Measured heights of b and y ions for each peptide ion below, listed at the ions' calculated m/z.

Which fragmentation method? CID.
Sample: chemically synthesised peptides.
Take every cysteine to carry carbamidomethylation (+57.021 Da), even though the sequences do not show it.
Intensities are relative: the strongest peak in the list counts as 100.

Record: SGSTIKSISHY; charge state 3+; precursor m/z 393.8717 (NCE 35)
387.72 [100] [b8++];
518.28 [66] [y9++];
519.26 [44] [y4];
546.79 [33] [y10++];
474.76 [25] [y8++];
406.17 [17] [y3];
145.06 [13] [b2];
606.29 [13] [y5];
499.77 [9] [b10++];
367.70 [8] [y6++];
303.65 [7] [y5++];
424.24 [6] [y7++];
182.08 [4] [y1];
232.09 [3] [b3];
287.66 [3] [b6++];
446.22 [3] [b5];
319.14 [2] [y2];
574.32 [2] [b6];
661.35 [2] [b7];
260.13 [1] [y4++]

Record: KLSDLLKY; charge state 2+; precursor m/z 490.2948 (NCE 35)
670.41 [100] [b6];
798.51 [50] [b7];
738.40 [41] [y6];
851.49 [36] [y7];
182.08 [28] [y1];
310.18 [24] [y2];
444.25 [22] [b4];
536.34 [21] [y4];
399.76 [12] [b7++];
557.33 [10] [b5];
242.19 [9] [b2];
423.26 [6] [y3];
426.25 [3] [y7++];
651.37 [3] [y5];
329.22 [2] [b3]

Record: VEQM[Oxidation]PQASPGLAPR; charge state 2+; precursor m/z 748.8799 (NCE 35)
993.55 [100] [y10];
610.37 [60] [y6];
504.21 [37] [b4];
697.40 [32] [y7];
887.39 [25] [b8];
343.21 [23] [y3];
1154.55 [22] [b11];
1225.59 [18] [b12];
800.36 [16] [b7];
634.82 [15] [y12++];
272.17 [14] [y2];
768.44 [11] [y8];
357.18 [10] [b3];
1140.58 [9] [y11];
570.80 [8] [y11++];
729.32 [5] [b6];
497.28 [4] [y10++];
896.49 [3] [y9];
456.29 [2] [y4];
513.31 [2] [y5];
699.35 [2] [y13++];
229.12 [1] [b2];
601.27 [1] [b5]

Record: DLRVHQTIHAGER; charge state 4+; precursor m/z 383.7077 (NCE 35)
432.22 [100] [y4];
367.54 [94] [b9+++];
361.18 [84] [y3];
375.21 [50] [b6++];
550.80 [50] [b9++];
435.24 [41] [y11+++];
311.18 [31] [b5++];
482.27 [31] [b8++];
285.14 [28] [y5++];
456.24 [28] [y8++];
472.93 [28] [y12+++];
216.61 [25] [y4++];
425.73 [19] [b7++];
621.35 [16] [b5];
175.12 [12] [y1];
304.16 [12] [y2];
392.21 [12] [y7++];
453.24 [12] [b12+++];
484.29 [12] [b4];
569.28 [12] [y5];
341.69 [6] [y6++];
410.22 [6] [b11+++];
261.81 [3] [y7+++];
350.18 [3] [y9+++];
391.22 [3] [b10+++];
524.77 [3] [y9++];
963.54 [3] [b8]

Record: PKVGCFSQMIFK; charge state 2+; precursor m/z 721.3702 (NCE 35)
1216.59 [100] [y10];
1117.52 [62] [y9];
1148.56 [62] [b10];
672.84 [50] [y11++];
294.18 [25] [y2];
325.22 [25] [b3];
574.78 [25] [b10++];
689.34 [25] [b6];
1295.63 [25] [b11];
648.32 [12] [b11++];
753.40 [12] [y6];
900.46 [12] [y7];
1035.47 [12] [b9];
1060.50 [12] [y8]

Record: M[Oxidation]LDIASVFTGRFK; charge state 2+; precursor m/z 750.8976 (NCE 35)
1012.56 [100] [y9];
941.52 [99] [y8];
1125.64 [45] [y10];
376.15 [44] [b3];
563.32 [42] [y10++];
755.42 [42] [y6];
854.49 [41] [y7];
608.35 [37] [y5];
507.30 [31] [y4];
620.84 [28] [y11++];
1240.67 [26] [y11];
261.13 [20] [b2];
489.24 [19] [b4];
560.27 [17] [b5];
1207.61 [14] [b11];
647.31 [13] [b6];
677.38 [13] [y12++];
294.18 [11] [y2];
994.49 [11] [b9];
1354.68 [10] [b12];
604.31 [8] [b11++];
450.28 [5] [y3];
427.75 [4] [y7++];
471.26 [4] [y8++];
893.44 [4] [b8];
1353.75 [3] [y12];
1051.51 [1] [b10]

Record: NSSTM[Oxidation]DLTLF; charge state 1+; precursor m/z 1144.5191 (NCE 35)
979.44 [100] [b9];
943.44 [64] [y8];
866.36 [37] [b8];
765.31 [25] [b7];
652.22 [9] [b6];
856.41 [8] [y7];
537.20 [3] [b5];
755.36 [3] [y6];
1030.48 [3] [y9]